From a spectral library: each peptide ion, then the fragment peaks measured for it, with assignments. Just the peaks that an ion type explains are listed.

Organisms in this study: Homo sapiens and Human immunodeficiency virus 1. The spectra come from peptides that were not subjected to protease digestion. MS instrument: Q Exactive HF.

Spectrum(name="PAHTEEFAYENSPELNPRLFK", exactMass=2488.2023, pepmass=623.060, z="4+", ms2=[(184.074,0.04,"NS-H2O internal"),(199.108,0.04,"PE-CO internal"),(202.082,0.03,"NS internal"),(207.113,0.07,"AY-CO internal"),(226.082,0.03,"EN-H2O internal"),(227.103,0.06,"PE internal"),(235.108,0.04,"AY internal"),(244.093,0.02,"EN internal"),(265.118,0.07,"YE-CO internal"),(293.113,0.09,"YE internal"),(340.187,0.03,"PEL internal"),(407.156,0.03,"YEN internal"),(536.247,0.05,"b_5"),(637.295,0.03,"a_6"),(647.278,0.06,"b_6-H2O"),(660.420,0.20,"y_5"),(665.289,0.30,"b_6"),(774.462,0.21,"y_6"),(784.360,0.11,"a_7"),(794.347,0.12,"b_7-H2O"),(812.357,0.38,"b_7"),(855.399,0.09,"a_8"),(865.383,0.11,"b_8-H2O"),(883.394,0.63,"b_8"),(887.546,0.18,"y_7"),(1016.590,0.11,"y_8"),(1046.458,0.13,"b_9"),(1113.641,1.00,"y_9"),(1175.500,0.04,"b_10"),(1182.656,0.04,"y_10-H2O"),(1200.677,0.28,"y_10"),(1314.715,0.43,"y_11"),(1425.741,0.20,"y_12-H2O"),(1443.760,0.27,"y_12"),(1589.802,0.10,"y_13-NH3"),(1606.823,0.39,"y_13"),(1677.861,0.09,"y_14")])
Confidence: secure, 99%

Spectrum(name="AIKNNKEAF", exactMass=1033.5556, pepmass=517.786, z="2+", ms2=[(84.044,0.06,"E-H2O immonium"),(84.081,0.78,"K-NH3 immonium"),(86.096,0.34,"L/I immonium"),(102.055,0.03,"E immonium"),(120.081,0.11,"F immonium"),(157.133,0.57,"a_2"),(166.086,0.32,"y_1"),(185.128,0.17,"b_2"),(237.123,0.14,"y_2"),(242.186,0.03,"IK internal"),(357.188,0.04,"KNN internal"),(390.721,0.05,"b_7-H2O 2+"),(427.265,0.03,"b_4"),(485.282,0.05,"KNNK internal"),(486.230,0.06,"NNKE internal"),(608.302,0.04,"y_5"),(669.402,0.03,"b_6"),(722.345,0.19,"y_6"),(770.449,0.03,"a_7"),(780.431,0.04,"b_7-H2O"),(798.442,0.12,"b_7"),(833.412,0.18,"y_7-NH3"),(841.488,0.07,"a_8"),(850.439,1.00,"y_7"),(869.480,0.20,"b_8"),(963.523,0.10,"y_8"),(1034.560,0.44,"precursor")])
Confidence: secure, 99%